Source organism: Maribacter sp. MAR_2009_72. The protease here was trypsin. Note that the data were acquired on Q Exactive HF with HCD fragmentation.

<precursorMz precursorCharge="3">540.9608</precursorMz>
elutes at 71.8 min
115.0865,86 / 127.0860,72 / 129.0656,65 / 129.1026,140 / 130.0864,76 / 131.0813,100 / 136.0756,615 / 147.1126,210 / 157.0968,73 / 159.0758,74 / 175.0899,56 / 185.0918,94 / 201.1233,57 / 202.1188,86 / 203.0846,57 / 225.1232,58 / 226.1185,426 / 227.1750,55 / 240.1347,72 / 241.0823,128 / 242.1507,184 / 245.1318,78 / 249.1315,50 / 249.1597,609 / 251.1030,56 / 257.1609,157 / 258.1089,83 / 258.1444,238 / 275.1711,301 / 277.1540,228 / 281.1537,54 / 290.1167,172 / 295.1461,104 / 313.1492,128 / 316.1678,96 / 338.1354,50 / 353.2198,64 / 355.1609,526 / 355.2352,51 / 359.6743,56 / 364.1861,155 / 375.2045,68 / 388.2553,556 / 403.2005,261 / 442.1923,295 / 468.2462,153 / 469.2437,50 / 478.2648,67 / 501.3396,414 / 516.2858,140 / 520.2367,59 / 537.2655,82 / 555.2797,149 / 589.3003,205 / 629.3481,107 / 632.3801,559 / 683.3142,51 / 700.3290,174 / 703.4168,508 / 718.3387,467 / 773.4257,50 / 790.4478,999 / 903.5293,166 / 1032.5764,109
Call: LYSPQELSAMILQK
Match probability: 0.99
Molecular formula: C73H121N17O22S | Precursor error: +0.8 ppm | Share of listed intensity explained: 88% | Cleavages seen: 11 of 13 | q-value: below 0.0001 | From protein: Chaperone protein DnaK (dnaK, A0A1H4QIP0) | Precursor neutral mass: 1619.861 Da | Stretches of unproven order: L1-Y2, P4-Q5
Fragment ions:
y1 147.11
y2 275.17
y3 388.26
y4 501.34
y5 632.38
y6 703.42
y7 790.45
y8 903.53
y9 1032.58
y11++ 629.35
b2 277.15
b3 364.19
b5 589.30
b6 718.34
y1-H2O 129.10
y1-NH3 130.09
y2-H2O 257.16
y2-NH3 258.14
y7-NH3 773.43
b6-H2O 700.33
a2 249.16
internal-SA-CO 131.08
internal-SP-CO 157.10
internal-SA 159.08
internal-AM-CO 175.09
internal-SP 185.09
internal-LS 201.12
internal-AM 203.08
internal-PQ 226.12
internal-IL 227.18
internal-LQ 242.15
internal-MI 245.13
internal-YS 251.10
internal-QE 258.11
internal-SAM 290.12
internal-SPQ 313.15
internal-AMI 316.17
internal-PQE 355.16
internal-ILQ 355.24
internal-LSAM 403.20
internal-SPQE 442.19
internal-PQEL 468.25
internal-PQELS 555.28
immonium Y 136.08